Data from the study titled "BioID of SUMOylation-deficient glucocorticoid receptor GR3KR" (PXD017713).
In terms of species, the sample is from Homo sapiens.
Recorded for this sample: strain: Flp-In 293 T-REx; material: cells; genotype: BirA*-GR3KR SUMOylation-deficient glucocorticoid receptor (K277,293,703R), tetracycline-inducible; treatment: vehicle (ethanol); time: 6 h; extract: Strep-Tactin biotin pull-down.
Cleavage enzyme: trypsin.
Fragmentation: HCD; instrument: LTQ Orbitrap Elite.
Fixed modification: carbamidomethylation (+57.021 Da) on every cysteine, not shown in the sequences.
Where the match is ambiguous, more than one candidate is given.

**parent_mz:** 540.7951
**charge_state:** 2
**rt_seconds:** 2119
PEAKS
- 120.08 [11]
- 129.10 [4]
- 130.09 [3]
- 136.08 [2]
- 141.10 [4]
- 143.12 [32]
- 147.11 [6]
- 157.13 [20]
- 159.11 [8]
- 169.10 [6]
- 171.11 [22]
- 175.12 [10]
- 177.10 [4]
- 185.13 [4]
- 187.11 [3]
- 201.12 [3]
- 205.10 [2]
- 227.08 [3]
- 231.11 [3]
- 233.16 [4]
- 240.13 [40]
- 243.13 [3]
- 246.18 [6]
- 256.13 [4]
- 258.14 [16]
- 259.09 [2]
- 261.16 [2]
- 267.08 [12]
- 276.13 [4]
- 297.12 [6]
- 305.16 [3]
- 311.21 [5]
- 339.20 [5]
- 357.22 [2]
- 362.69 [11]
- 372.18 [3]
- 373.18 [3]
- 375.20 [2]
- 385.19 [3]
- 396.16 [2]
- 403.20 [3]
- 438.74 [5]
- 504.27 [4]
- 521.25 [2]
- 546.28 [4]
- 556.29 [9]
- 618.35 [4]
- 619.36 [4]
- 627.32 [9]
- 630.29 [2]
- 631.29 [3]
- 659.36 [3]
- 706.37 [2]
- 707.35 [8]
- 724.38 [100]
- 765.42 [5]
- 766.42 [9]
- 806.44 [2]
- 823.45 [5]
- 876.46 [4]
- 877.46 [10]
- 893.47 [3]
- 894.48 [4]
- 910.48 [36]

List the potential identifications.
AVSVPASFFR (prob. 99%)

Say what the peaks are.
120.08 [imm F] | 141.10 [internal PA-28] | 143.12 [a2] | 159.11 [internal VS-28] | 169.10 [internal PA] | 171.11 [b2] | 175.12 [y1] | 187.11 [internal VS] | 240.13 [b3-18] | 256.13 [internal PAS] | 258.14 [b3] | 305.16 [y2-17] | 339.20 [b4-18] | 362.69 [y6^2] | 403.20 [internal PASF] | 556.29 [y4] | 627.32 [y5] | 706.37 [y6-18] | 707.35 [y6-17] | 724.38 [y6] | 823.45 [y7] | 910.48 [y8]

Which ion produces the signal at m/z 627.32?
The signal at m/z 627.32 corresponds to y5, namely the last 5 residues (ASFFR), charge 1+.

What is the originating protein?
Insulin receptor substrate 4 (IRS4, O14654), residues 425 to 434.

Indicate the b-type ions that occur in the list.
b2 and b3.

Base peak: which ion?
m/z 724.38 is assigned as y6, that is, the last 6 residues (PASFFR), charge 1+.